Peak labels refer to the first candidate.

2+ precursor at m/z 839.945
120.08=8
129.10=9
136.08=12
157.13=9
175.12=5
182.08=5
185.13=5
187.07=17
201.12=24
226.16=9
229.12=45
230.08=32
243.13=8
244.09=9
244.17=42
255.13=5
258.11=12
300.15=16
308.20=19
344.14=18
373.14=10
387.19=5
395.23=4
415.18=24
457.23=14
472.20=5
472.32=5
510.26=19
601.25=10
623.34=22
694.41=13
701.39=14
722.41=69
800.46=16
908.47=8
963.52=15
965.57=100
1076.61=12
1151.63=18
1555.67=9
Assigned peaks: [(244.17, "y2"), (965.57, "y9"), (1151.63, "y11"), (229.12, "b2"), (457.23, "b4"), (129.10, "y1-H2O"), (226.16, "y2-H2O"), (1076.61, "y10-H2O"), (510.26, "b5-H2O"), (201.12, "a2"), (244.09, "DAG internal"), (258.11, "AGE internal"), (300.15, "LDA internal"), (308.20, "PPI internal"), (344.14, "DLD internal"), (373.14, "DAGE internal"), (395.23, "PPIS internal"), (415.18, "DLDA internal")]
Top hit: IDLDAGEPPISDLVPK (fairly confident)
Intensity explained: 58%
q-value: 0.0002
Protein match: Uncharacterized protein (BJF96_g7412, A0A2J8E2D6)
Protein positions: 146-161
Organism: Verticillium dahliae
Residues the ladder does not order: I1-D2, L3-D4, G6-E7, P8-V14, P15-K16

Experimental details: Species sampled: Verticillium dahliae JR2. Experimental condition: strain: JR2; material: mycelium; medium: potato dextrose medium; time: 5 days growth; extract: GFP-Trap pull-down eluate. Digestion protease: trypsin. Run on Q Exactive HF. Fragment peaks have been charge-reduced to 1+ wherever their charge could be determined.